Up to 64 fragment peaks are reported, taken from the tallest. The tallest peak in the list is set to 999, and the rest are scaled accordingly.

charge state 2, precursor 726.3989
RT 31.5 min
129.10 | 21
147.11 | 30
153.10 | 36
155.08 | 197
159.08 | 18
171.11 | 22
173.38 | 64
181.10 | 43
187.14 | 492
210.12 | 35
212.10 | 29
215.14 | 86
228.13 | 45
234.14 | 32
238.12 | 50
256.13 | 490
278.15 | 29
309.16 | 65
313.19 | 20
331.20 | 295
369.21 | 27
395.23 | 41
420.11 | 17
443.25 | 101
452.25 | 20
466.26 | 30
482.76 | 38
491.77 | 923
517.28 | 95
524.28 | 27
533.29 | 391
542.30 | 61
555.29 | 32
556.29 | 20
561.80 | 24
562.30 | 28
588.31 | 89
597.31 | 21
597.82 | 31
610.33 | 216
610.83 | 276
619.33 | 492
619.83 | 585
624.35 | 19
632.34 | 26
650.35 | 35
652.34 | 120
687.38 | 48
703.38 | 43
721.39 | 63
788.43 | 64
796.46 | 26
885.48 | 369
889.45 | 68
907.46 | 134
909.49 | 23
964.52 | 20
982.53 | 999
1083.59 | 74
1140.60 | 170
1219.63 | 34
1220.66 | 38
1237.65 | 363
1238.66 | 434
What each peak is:
147.11  y1
234.14  y2
331.20  y3
517.28  y4
588.31  y5
687.38  y6
788.43  y7
885.48  y8
443.25  y8²⁺
982.53  y9
491.77  y9²⁺
1083.59  y10
542.30  y10²⁺
1140.60  y11
1237.65  y12
619.33  y12²⁺
215.14  b2
369.21  b4
129.10  y1-H2O
313.19  y3-H2O
964.52  y9-H2O
482.76  y9-H2O²⁺
533.29  y10-H2O²⁺
561.80  y11-H2O²⁺
1219.63  y12-H2O
610.33  y12-H2O²⁺
452.25  b5-H2O
187.14  a2
155.08  PG internal
159.08  GT internal
171.11  VA internal
238.12  PGT-H2O internal
256.13  PGT internal
395.23  PPTV internal
466.26  PPTVA internal
555.29  PTVAW internal
652.34  PPTVAW internal
562.30  y11-H2O²⁺+i
610.83  y12-H2O²⁺+i
619.83  y12²⁺+i
1238.66  y12+i
Leading candidate: TIPGTPPTVAWPSK [0.99]
Calculated monoisotopic mass: 1450.7820 Da
Error: +0.8 ppm
Share of listed intensity explained: 89%
Bonds covered: 12 of 13
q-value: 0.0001
Protein: D-alanyl-D-alanine carboxypeptidase (FEAC_08450, A0A0D8FWD0)
Location: 66-79
Taxon: Ferrimicrobium acidiphilum
Neutral mass: 1450.783 Da
Specificity: one end was not made by the enzyme
Order not fixed by the main ion series: T1-I2

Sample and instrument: The specimen is from Ferrimicrobium acidiphilum DSM 19497. Experimental condition: strain: DSM 19497; material: cells. Cleaved with trypsin. Setup: Orbitrap Fusion, HCD.